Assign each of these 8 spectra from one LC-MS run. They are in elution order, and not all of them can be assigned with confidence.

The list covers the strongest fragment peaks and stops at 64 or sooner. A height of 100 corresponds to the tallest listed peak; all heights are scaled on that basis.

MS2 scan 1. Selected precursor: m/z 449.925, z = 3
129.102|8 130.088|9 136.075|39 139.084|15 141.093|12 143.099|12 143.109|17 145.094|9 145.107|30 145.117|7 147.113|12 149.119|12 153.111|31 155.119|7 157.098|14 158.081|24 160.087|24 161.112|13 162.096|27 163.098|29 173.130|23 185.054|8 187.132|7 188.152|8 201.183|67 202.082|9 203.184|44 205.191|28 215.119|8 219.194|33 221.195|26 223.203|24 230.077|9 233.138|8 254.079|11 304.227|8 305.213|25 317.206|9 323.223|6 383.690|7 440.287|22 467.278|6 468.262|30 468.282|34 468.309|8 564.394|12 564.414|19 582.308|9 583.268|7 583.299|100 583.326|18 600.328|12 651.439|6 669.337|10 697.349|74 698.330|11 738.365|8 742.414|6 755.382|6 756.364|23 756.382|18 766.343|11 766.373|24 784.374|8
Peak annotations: nothing assigned
Assignment: no peptide assigned

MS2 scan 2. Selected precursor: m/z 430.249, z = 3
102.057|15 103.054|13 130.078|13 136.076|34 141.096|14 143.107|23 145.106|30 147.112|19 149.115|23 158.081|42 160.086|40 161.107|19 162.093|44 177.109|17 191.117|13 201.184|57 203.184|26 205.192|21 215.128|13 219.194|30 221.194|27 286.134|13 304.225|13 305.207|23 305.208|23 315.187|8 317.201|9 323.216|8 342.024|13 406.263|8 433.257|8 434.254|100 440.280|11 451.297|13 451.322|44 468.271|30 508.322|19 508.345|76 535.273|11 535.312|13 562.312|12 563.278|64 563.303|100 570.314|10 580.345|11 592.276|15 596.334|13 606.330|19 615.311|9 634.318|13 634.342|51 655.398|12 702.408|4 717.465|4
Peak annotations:
451.322 y1 +K[+304.2054]
508.345 y2 +G
655.398 y3 +F
634.342 b4
Assignment: [+304.2054]-ANSGFGK[+304.2054]
Probability correct: 0.25
Alternatives: anything else (prob. 0.75)

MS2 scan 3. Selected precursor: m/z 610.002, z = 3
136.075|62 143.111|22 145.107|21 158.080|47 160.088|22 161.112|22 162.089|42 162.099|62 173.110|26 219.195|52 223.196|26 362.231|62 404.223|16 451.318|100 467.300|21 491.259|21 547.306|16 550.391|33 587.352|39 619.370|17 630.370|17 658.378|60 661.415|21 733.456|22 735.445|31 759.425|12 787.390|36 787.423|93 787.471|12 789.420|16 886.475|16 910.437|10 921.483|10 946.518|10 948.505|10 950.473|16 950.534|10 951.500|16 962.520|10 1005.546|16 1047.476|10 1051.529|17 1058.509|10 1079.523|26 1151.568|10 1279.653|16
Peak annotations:
451.318 y1 +K[+304.2054]
550.391 y2 +V
362.231 b1 +[+304.2054]-G
587.352 b3 +PQ
658.378 b4 +A
787.423 b5 +E
950.473 b6 +Y
1079.523 b7 +E
661.415 y3-17
759.425 a5
1051.529 a7
136.075 Y immonium
Assignment: [+304.2054]-GPQAEYEAQVK[+304.2054]
Probability correct: 0.98
Alternatives: none

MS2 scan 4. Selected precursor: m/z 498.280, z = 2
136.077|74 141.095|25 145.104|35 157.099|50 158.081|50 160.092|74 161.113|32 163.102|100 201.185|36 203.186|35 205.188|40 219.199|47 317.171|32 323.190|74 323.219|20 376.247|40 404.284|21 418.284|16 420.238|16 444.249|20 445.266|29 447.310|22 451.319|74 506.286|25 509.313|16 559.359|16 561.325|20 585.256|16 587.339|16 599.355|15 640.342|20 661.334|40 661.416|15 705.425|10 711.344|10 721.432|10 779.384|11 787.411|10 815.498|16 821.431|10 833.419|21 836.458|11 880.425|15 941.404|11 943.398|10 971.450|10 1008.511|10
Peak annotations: nothing assigned
Assignment: unknown

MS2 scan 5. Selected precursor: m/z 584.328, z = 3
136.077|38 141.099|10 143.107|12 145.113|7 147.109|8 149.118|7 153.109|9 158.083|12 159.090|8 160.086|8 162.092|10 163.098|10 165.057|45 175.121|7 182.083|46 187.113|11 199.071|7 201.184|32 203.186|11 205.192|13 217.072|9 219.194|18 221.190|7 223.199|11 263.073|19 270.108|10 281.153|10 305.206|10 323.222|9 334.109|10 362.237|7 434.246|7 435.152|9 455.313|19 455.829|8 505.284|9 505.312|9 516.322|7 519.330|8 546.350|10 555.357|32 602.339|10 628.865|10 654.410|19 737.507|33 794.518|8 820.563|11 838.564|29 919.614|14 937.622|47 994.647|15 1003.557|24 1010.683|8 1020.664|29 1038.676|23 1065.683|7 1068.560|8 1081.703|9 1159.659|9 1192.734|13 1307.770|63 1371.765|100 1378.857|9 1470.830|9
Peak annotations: nothing assigned
Assignment: unknown

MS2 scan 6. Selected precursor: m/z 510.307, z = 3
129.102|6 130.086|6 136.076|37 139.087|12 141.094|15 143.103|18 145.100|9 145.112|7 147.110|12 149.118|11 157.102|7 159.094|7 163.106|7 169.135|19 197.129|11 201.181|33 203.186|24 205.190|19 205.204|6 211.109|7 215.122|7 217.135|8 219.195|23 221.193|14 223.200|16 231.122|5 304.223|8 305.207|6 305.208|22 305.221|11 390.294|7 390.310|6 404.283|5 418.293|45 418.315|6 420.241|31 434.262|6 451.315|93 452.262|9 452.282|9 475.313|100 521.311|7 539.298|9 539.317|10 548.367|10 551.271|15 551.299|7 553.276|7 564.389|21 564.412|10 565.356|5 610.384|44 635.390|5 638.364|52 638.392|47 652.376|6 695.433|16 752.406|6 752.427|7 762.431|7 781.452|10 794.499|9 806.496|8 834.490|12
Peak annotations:
451.315 y1 +K[+304.2054]
564.412 y2 +I
695.433 y3 +M
794.499 y4 +V
418.293 b1 +[+304.2054]-I
475.313 b2 +G
638.392 b3 +Y
834.490 b5 +PV
390.294 a1
610.384 a3
806.496 a5
136.076 Y immonium
305.208 cleaved tag
Assignment: [+304.2054]-IGYPVMIK[+304.2054]
Probability correct: 0.85
Alternatives: anything else (prob. 0.15)

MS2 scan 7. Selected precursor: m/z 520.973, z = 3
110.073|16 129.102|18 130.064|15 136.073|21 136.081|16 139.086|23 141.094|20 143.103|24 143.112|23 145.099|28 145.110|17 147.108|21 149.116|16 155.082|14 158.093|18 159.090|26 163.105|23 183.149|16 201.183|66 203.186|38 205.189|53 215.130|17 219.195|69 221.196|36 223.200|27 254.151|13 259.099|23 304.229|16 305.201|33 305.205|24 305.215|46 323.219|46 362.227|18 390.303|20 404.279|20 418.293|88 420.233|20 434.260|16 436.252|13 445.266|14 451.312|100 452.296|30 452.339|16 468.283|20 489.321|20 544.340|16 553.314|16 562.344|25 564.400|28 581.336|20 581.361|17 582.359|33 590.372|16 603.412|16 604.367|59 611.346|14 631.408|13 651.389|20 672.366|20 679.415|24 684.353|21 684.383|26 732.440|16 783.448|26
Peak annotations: nothing assigned
Assignment: no confident match

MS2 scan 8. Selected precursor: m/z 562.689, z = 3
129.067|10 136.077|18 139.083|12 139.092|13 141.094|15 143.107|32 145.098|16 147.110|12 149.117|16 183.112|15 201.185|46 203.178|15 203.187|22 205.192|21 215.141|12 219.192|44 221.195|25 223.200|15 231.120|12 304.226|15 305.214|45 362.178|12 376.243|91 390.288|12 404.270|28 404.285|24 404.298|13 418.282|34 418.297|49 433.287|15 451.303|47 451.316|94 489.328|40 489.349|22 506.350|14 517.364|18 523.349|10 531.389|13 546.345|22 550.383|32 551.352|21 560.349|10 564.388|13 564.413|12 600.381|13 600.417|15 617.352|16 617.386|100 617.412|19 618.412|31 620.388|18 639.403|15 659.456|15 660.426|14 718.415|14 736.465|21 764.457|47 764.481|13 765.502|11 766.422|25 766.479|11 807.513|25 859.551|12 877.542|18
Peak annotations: nothing assigned
Assignment: no peptide assigned

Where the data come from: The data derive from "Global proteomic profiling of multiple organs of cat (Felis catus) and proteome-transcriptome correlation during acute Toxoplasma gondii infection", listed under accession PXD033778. The sample comes from Felis catus. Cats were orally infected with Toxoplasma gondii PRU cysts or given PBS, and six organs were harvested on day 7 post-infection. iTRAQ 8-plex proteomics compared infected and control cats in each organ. The sample: time: 7 days post-infection. The protease here was trypsin. Run on TripleTOF 5600.